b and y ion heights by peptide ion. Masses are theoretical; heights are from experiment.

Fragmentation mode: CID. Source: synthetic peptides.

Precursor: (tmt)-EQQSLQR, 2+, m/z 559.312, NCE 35
[175.119,35] (y1)
[252.150,9] (y4²⁺)
[303.178,6] (y2)
[359.213,57] (b1)
[416.262,7] (y3)
[487.271,31] (b2)
[503.294,19] (y4)
[615.330,50] (b3)
[631.352,20] (y5)
[702.362,73] (b4)
[759.411,81] (y6)
[815.446,86] (b5)
[943.505,100] (b6)

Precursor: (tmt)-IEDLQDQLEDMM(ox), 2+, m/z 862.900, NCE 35
[297.094,12] (y2)
[343.254,8] (b1)
[412.121,29] (y3)
[472.297,13] (b2)
[541.163,19] (y4)
[587.324,12] (b3)
[654.247,44] (y5)
[700.408,33] (b4)
[782.306,19] (y6)
[828.466,75] (b5)
[897.333,21] (y7)
[943.493,33] (b6)
[1025.391,15] (y8)
[1071.552,92] (b7)
[1138.475,6] (y9)
[1184.636,100] (b8)
[1253.502,4] (y10)
[1313.679,73] (b9)
[1382.545,4] (y11)
[1428.706,23] (b10)
[1559.746,2] (b11)

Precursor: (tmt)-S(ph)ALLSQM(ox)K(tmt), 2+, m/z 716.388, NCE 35
[369.704,4] (y4²⁺)
[376.276,45] (y1)
[397.169,17] (b1)
[426.247,2] (y5²⁺)
[468.206,3] (b2)
[518.307,2] (y7²⁺)
[523.311,11] (y2)
[581.290,22] (b3)
[651.370,15] (y3)
[694.374,100] (b4)
[738.402,29] (y4)
[781.406,4] (b5)
[851.486,22] (y5)
[909.464,8] (b6)
[964.570,15] (y6)
[1035.607,25] (y7)
[1056.500,10] (b7)

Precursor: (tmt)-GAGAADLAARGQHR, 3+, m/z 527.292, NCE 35
[175.119,11] (y1)
[287.192,1] (b1)
[312.178,1] (y2)
[358.229,2] (b2)
[398.220,1] (y7²⁺)
[415.250,2] (b3)
[440.236,2] (y3)
[454.762,100] (y8²⁺)
[486.287,6] (b4)
[497.258,9] (y4)
[512.276,5] (y9²⁺)
[542.309,4] (b10²⁺)
[547.794,1] (y10²⁺)
[557.324,4] (b5)
[570.820,2] (b11²⁺)
[611.824,2] (y12²⁺)
[634.849,13] (b12²⁺)
[647.342,3] (y13²⁺)
[653.359,1] (y5)
[672.351,80] (b6)
[703.379,75] (b13²⁺)
[785.435,3] (b7)
[856.473,2] (b8)
[927.510,1] (b9)